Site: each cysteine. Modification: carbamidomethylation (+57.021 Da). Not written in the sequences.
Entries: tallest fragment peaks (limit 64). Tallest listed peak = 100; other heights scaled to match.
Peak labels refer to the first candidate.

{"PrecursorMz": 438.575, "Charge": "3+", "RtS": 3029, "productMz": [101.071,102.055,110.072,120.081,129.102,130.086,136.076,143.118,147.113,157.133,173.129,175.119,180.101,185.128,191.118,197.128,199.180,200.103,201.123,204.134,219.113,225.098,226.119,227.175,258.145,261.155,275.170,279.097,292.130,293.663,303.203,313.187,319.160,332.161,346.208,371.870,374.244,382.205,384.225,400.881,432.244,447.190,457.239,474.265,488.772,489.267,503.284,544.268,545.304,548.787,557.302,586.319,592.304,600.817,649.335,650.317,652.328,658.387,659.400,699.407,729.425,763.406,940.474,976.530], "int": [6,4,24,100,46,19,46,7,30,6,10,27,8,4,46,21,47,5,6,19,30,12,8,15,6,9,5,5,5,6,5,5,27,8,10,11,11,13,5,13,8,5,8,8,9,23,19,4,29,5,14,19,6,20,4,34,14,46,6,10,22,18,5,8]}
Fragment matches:
y1 147.113
y2 261.155
y3 374.244
y7 976.530
y7^2 488.772
y8^2 557.302
y8^3 371.870
y9^2 600.817
y9^3 400.881
b2 201.123
b7 940.474
y1-H2O 129.102
y1-NH3 130.086
y8-NH3^2 548.787
y9-NH3^2 592.304
a2 173.129
imm. H 110.072
imm. Y 136.076
Sequence: ISHYRPWINK
Match confidence: 99%
Modifications: none
Chemical formula: C62H92N18O14
Share of listed intensity explained: 28%
Backbone bonds with an ion: 6 of 9
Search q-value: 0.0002
Species: Mus musculus

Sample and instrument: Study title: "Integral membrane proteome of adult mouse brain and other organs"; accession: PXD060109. organism=Mus musculus. Experimental condition: genotype: wild type; material: bladder; extract: integral membrane fraction (carbonate-extracted); time: adult. The protease used was trypsin.